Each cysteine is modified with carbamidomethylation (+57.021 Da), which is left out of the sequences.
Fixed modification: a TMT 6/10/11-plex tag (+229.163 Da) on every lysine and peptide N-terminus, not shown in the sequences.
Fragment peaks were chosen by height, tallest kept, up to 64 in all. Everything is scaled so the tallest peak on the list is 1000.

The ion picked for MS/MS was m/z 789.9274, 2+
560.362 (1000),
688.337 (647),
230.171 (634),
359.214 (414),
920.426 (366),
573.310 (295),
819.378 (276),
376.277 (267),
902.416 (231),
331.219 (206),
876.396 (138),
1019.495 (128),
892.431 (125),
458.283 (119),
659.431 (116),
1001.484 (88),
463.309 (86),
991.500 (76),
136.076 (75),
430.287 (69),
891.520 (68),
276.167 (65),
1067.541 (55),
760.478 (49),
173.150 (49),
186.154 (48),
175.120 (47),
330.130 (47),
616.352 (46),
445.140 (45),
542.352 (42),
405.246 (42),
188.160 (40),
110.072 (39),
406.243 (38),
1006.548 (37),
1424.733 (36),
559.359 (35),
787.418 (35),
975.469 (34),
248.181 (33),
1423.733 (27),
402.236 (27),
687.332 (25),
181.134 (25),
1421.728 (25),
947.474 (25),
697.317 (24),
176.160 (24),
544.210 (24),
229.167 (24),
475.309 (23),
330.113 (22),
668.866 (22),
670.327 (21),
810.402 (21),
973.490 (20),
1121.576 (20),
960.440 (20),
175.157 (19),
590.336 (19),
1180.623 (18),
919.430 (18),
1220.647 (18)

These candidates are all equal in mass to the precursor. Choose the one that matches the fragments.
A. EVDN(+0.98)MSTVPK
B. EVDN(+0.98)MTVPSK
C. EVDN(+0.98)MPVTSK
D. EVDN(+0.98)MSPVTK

B = EVDN(+0.98)MTVPSK. The counts of b and y ions that match are 11 for A, 16 for B, 12 for C and 11 for D.

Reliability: secure, 99%
Matched peaks: intact tag at 230.17; internal-VDN(+0.98) at 330.13; a(1)+ at 331.22; b(1)+ at 359.21; y(1)+ at 376.28; a(2)+ at 430.29; b(2)+ at 458.28; y(2)+ at 463.31; y(3)-H2O+ at 542.35; y(3)+ at 560.36; b(3)+ at 573.31; y(4)+ at 659.43; b(4)-H2O+ at 670.33; b(4)+ at 688.34; y(5)+ at 760.48; b(5)+ at 819.38; y(6)+ at 891.52; a(6)+ at 892.43; b(6)-H2O+ at 902.42; b(6)+ at 920.43; a(7)+ at 991.50; b(7)-H2O+ at 1001.48; y(7)+ at 1006.55; b(7)+ at 1019.50; y(8)+ at 1121.58; y(9)+ at 1220.65